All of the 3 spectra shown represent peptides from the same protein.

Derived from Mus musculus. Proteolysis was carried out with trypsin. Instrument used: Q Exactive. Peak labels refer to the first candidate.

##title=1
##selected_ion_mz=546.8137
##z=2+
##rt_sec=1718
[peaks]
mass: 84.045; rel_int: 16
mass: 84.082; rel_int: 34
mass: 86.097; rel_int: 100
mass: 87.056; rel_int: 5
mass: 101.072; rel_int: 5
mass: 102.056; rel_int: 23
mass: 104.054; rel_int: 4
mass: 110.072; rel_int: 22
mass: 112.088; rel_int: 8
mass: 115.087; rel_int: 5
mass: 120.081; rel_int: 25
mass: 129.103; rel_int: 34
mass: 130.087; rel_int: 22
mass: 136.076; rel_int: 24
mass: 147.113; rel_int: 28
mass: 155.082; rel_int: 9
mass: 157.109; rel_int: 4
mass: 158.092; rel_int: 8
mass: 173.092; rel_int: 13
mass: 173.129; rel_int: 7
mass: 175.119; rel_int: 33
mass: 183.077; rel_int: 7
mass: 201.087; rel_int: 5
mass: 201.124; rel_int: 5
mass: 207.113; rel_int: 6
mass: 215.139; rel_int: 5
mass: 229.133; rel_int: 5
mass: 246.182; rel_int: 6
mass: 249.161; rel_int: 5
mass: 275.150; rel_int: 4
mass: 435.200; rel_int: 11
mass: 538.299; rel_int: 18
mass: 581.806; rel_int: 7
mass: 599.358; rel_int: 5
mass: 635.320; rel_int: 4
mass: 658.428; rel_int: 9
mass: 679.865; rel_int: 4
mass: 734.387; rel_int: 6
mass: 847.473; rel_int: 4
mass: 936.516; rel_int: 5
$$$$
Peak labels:
y1 175.119
y6 658.428
y8 936.516
b3 435.200
b5 635.320
b6 734.387
b7 847.473
y1-H2O 157.109
y1-NH3 158.092
y2-NH3 229.133
precursor-NH3(2+) 538.299
internal LS-CO 173.129
internal LS 201.124
imm. L/I 86.097
imm. R-NH3 112.088
imm. Y 136.076
Ranking:
1. RYDLSVLAR	99%

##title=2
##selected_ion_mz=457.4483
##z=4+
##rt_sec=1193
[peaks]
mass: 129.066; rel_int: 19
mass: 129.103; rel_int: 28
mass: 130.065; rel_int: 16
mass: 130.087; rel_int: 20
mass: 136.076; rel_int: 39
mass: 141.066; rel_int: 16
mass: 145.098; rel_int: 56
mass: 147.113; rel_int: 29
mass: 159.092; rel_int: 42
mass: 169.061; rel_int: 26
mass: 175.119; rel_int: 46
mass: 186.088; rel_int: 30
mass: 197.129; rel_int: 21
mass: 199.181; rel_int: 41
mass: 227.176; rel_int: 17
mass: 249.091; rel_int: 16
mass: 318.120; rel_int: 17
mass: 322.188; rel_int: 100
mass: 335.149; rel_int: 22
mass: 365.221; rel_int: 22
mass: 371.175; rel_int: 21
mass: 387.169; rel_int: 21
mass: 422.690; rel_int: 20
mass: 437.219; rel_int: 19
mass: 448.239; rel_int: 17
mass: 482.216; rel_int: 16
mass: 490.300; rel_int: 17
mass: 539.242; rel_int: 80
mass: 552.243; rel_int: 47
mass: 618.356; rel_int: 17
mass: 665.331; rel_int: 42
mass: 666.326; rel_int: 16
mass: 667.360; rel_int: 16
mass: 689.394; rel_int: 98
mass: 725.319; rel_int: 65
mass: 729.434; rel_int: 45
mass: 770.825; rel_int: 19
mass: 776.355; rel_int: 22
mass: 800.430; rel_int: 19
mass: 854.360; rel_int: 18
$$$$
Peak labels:
y1 175.119
y2 335.149
y3 482.216
y4 539.242
y5 725.319
y6 854.360
y11(2+) 770.825
y2-NH3 318.120
a2 145.098
imm. Y 136.076
imm. W 159.092
Ranking:
1. TANYDRDHEWGFC[+57.0215]R	99%

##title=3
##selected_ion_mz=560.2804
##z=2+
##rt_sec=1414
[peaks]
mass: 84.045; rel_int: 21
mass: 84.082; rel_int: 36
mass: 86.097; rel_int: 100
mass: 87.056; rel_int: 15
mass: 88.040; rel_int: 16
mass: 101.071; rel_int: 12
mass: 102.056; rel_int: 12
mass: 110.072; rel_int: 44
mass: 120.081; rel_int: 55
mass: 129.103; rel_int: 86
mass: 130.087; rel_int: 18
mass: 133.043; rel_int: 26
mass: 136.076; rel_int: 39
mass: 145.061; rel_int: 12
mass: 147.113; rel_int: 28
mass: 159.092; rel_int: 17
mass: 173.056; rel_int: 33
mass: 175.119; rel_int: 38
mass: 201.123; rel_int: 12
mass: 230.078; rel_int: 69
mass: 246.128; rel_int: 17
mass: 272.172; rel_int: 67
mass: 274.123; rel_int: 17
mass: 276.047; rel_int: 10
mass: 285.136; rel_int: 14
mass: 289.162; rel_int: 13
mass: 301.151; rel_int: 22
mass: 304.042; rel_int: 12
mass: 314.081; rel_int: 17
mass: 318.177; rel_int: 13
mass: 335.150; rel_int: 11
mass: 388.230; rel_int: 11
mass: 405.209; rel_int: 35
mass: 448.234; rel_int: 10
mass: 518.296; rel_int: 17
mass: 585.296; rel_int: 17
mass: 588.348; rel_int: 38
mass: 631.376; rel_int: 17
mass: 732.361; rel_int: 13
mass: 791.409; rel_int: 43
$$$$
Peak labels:
y1 147.113
y3 318.177
y4 405.209
y5 518.296
y6 631.376
y7 791.409
b2 173.056
b3 230.078
y1-H2O 129.103
y1-NH3 130.087
y3-NH3 301.151
a1 88.040
a2 145.061
imm. K-NH3 84.082
imm. L/I 86.097
imm. N 87.056
imm. C(cam) 133.043
Ranking:
1. DGGVC[+57.0215]LLSGNK	99%

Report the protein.
Cation-independent mannose-6-phosphate receptor (Igf2r, Q07113).